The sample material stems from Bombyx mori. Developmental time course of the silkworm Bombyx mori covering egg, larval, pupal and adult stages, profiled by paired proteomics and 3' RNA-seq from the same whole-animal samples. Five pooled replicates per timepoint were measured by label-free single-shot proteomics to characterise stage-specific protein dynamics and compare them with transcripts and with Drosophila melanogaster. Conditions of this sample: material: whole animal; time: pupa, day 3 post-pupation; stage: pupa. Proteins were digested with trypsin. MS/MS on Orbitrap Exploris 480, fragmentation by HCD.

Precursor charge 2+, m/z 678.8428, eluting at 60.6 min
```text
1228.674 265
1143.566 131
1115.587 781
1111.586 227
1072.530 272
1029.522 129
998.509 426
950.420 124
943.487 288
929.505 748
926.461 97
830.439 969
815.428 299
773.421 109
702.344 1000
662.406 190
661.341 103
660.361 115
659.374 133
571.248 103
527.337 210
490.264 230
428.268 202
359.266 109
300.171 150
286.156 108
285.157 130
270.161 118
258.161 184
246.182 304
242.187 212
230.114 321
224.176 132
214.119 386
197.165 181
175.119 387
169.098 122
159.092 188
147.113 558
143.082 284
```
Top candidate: AAAAEQLPDISDR [99%]
PTMs: none; Precursor mass error: +2.2 ppm; Matched intensity: 32%; Bonds covered: 8 of 12; Observed mass: 1355.671 Da; Stretches of unproven order: P8-D9, I10-D12
Explained peaks:
  175.119 y1
  490.264 y4
  702.344 y6
  815.428 y7
  943.487 y8
  1072.530 y9
  1143.566 y10
  143.082 b2
  214.119 b3
  285.157 b4
  926.461 y8-NH3